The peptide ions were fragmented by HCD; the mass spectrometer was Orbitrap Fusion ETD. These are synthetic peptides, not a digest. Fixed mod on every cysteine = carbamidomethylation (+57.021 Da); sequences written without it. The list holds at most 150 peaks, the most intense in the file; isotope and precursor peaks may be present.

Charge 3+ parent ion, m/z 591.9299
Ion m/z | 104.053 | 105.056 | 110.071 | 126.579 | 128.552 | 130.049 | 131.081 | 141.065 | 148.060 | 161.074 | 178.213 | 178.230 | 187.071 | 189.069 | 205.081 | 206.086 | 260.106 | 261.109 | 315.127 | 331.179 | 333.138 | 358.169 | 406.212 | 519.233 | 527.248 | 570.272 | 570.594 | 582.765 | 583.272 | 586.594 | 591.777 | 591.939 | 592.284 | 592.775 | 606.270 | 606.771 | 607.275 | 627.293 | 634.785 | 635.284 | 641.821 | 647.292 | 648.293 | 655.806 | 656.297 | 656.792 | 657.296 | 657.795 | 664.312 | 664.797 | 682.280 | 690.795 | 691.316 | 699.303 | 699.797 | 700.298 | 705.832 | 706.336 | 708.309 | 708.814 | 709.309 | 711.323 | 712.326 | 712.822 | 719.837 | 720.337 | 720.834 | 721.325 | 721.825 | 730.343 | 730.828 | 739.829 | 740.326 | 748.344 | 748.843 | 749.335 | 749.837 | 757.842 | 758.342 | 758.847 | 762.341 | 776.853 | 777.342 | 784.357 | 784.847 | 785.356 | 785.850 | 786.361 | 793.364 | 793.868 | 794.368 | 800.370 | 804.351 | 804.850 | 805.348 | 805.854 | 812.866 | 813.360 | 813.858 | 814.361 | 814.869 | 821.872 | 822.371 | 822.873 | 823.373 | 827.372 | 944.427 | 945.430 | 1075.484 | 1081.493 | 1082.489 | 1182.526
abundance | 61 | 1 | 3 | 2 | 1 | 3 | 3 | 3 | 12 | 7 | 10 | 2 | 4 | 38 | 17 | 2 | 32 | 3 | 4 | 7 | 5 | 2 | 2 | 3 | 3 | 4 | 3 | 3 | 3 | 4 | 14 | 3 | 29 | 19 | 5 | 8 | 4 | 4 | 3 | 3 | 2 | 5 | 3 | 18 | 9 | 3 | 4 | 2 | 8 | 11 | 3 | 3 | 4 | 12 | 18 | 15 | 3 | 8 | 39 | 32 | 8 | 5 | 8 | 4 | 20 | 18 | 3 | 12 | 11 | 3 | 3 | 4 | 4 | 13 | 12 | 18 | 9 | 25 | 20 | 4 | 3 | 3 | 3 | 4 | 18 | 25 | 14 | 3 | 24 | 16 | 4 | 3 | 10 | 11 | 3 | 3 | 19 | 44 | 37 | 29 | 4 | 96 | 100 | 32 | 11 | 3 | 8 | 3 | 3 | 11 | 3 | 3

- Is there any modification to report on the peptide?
  Modifications to report: none.

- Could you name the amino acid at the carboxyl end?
  Glutamate [E].

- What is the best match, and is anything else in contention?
  MGAVSCRQGQHTQQGE
Assignment confidence: confident
Lower-ranked matches: none in contention

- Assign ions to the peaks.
  148.060	y(1)
205.081	y(2)
333.138	y(3)
699.303	y(6)
827.372	y(7)
664.797	y(11)²⁺
708.309	y(12)²⁺
757.842	y(13)²⁺
793.364	y(14)²⁺
821.872	y(15)²⁺
189.069	b(2)
260.106	b(3)
762.341	b(7)
1075.484	b(10)
606.771	b(11)²⁺
721.325	b(13)²⁺
785.356	b(14)²⁺
130.049	y(1)-H2O
187.071	y(2)-H2O
315.127	y(3)-H2O
682.280	y(6)-NH3
699.797	y(12)-NH3²⁺
749.335	y(13)-NH3²⁺
784.357	y(14)-H2O²⁺
784.847	y(14)-NH3²⁺
812.866	y(15)-H2O²⁺
813.360	y(15)-NH3²⁺
712.326	b(13)-H2O²⁺
776.853	b(14)-NH3²⁺
804.850	b(15)-H2O²⁺
161.074	a(2)
591.939	precursor³⁺
358.169	internal TQQ
104.053	Imm-M
110.071	Imm-H
105.056	Imm-M isotope
206.086	y(2) isotope
261.109	b(3) isotope
607.275	b(11)²⁺ isotope
700.298	y(12)-NH3²⁺ isotope
708.814	y(12)²⁺ isotope
709.309	y(12)²⁺ 2nd isotope
712.822	b(13)-H2O²⁺ isotope
721.825	b(13)²⁺ isotope
749.837	y(13)-NH3²⁺ isotope
758.342	y(13)²⁺ isotope
758.847	y(13)²⁺ 2nd isotope
777.342	b(14)-NH3²⁺ isotope
785.850	b(14)²⁺ isotope
786.361	b(14)²⁺ 2nd isotope
793.868	y(14)²⁺ isotope
794.368	y(14)²⁺ 2nd isotope
805.348	b(15)-H2O²⁺ isotope
805.854	b(15)-H2O²⁺ 2nd isotope
813.858	y(15)-NH3²⁺ isotope
814.361	y(15)-NH3²⁺ 2nd isotope
814.869	y(15)-NH3²⁺ 3rd isotope
822.371	y(15)²⁺ isotope
822.873	y(15)²⁺ 2nd isotope
823.373	y(15)²⁺ 3rd isotope

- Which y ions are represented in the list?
  y1, y2, y3, y6, y7, y11, y12, y13, y14 and y15.

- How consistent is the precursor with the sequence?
  The calculated value is m/z 591.9300, and the resulting error is -0.2 ppm.

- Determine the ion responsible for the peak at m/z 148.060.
  m/z 148.060 is y(1): the last residue (E), charge 1+.

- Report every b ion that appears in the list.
  b2, b3, b7, b10, b11, b13 and b14.